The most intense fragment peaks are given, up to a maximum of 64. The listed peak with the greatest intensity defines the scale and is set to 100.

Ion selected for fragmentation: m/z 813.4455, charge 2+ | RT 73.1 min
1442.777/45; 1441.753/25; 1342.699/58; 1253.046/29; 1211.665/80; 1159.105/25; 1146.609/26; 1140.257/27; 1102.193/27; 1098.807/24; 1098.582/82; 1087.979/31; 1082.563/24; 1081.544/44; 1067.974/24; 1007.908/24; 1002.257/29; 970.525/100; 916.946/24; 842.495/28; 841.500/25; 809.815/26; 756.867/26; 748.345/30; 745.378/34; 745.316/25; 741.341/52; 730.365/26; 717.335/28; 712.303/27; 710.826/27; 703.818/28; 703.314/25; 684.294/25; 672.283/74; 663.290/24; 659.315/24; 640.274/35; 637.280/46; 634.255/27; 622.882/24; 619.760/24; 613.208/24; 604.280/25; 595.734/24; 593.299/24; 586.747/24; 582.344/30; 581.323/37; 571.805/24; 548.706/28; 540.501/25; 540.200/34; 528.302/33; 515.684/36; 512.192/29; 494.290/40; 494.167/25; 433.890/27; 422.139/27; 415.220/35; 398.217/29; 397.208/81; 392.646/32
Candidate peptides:
  ALTEIQEFISFISK, 90%
Precursor mass error: +3.2 ppm; Share of listed intensity explained: 26%; Bonds covered: 6 of 13; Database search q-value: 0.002; Protein: DNA-dependent protein kinase catalytic subunit (PRKDC, P78527); Location: 3134-3147; Measured neutral mass: 1624.876 Da
Fragment annotation: 397.208 b4-H2O, 415.220 b4, 494.290 y4, 528.302 b5, 581.323 y5, 970.525 y8, 1081.544 y9-NH3, 1098.582 y9, 1211.665 y10, 1441.753 y12

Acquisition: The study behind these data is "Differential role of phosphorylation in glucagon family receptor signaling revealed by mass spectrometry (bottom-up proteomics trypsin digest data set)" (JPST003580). The sample was taken from Homo sapiens. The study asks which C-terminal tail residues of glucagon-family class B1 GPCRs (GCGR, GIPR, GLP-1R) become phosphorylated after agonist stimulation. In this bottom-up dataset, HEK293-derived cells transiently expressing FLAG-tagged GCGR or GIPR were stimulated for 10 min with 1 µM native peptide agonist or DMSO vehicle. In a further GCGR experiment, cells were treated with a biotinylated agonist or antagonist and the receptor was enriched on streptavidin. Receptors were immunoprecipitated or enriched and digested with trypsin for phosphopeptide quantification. Experimental condition: strain: FreeStyle 293-F; material: cells; treatment: glucagon (1-29); dose: 1 µM; time: 10 min. Cleaved with trypsin.